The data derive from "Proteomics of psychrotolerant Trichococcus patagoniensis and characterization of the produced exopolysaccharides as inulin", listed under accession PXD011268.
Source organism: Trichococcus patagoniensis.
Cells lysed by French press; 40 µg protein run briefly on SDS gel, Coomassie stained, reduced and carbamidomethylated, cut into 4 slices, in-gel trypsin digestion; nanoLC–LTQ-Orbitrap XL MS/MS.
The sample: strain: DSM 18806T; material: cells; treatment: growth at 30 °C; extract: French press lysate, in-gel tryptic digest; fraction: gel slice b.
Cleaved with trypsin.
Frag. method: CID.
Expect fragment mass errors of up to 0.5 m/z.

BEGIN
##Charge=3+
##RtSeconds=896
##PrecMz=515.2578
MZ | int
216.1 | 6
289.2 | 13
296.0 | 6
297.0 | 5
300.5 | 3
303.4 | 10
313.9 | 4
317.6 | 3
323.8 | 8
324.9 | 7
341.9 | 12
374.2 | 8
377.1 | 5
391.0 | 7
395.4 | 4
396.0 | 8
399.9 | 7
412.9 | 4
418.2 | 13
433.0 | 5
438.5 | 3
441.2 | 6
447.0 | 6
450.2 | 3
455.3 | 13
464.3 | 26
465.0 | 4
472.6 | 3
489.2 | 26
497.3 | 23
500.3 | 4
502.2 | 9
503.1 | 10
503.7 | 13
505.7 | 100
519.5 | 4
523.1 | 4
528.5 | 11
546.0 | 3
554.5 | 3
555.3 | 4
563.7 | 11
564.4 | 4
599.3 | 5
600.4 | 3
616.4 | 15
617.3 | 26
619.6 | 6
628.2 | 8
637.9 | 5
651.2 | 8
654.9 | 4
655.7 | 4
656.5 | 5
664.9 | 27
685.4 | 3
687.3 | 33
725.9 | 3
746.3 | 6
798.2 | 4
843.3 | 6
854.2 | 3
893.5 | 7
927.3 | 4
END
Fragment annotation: {"289.2": "y2+ +NR", "418.2": "y3+ +E", "489.2": "y4+ +A", "617.3": "y5+ +Q", "746.3": "y6+ +E", "893.5": "y7+ +F", "664.9": "y11++", "216.1": "b2+ +SK", "651.2": "b6+", "464.3": "b8++ +FE", "528.5": "b9++ +Q", "563.7": "b10++ +A", "685.4": "b12++ +EN", "599.3": "y5-H2O+", "502.2": "y8-H2O++", "455.3": "b8-H2O++"}
Interpretation: SKHGLQFEQAENR
Reliability: 0.99
Mass error: -1.5 ppm | Cleavages seen: 8 of 12 | Protein: Ornithine carbamoyltransferase (C8U37_11383, A0A2T5IIQ2) | Residues: 316-328 | Neutral mass: 1542.752 Da | Stretches of unproven order: S1-K2, H3-Q6